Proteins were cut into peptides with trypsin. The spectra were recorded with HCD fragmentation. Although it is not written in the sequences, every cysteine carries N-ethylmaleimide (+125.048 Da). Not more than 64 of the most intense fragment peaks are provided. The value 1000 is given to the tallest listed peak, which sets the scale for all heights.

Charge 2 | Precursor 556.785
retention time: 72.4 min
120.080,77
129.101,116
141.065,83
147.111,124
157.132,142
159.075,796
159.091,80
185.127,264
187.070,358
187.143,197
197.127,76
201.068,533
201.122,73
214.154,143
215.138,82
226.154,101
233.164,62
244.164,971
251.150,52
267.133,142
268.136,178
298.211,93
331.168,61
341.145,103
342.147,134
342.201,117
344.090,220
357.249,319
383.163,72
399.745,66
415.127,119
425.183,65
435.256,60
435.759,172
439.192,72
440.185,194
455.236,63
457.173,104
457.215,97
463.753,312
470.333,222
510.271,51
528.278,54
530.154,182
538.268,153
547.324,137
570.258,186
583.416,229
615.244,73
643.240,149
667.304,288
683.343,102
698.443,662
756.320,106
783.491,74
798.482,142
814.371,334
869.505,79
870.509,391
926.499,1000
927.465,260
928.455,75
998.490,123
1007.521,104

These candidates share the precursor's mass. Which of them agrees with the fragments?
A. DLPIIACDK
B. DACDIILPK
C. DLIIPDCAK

B, sequence DACDIILPK.

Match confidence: 99%
Peak annotations:
- 129.101: y1-H2O
- 147.111: y1
- 159.075: a2
- 187.070: b2
- 226.154: y2-H2O
- 244.164: y2
- 342.201: int. DII
- 344.090: int. CD
- 357.249: y3
- 415.127: b3
- 455.236: y7-NH3++
- 457.173: int. CDI
- 463.753: y7++
- 470.333: y4
- 530.154: b4
- 570.258: int. CDII
- 583.416: y5
- 615.244: a5
- 643.240: b5
- 698.443: y6
- 756.320: b6
- 926.499: y7
Probable second peptide in the scan: IALFGSFGDGK [z=2] - b2 185.127, b3 298.211, y7 667.304, y8 814.371, y10 998.490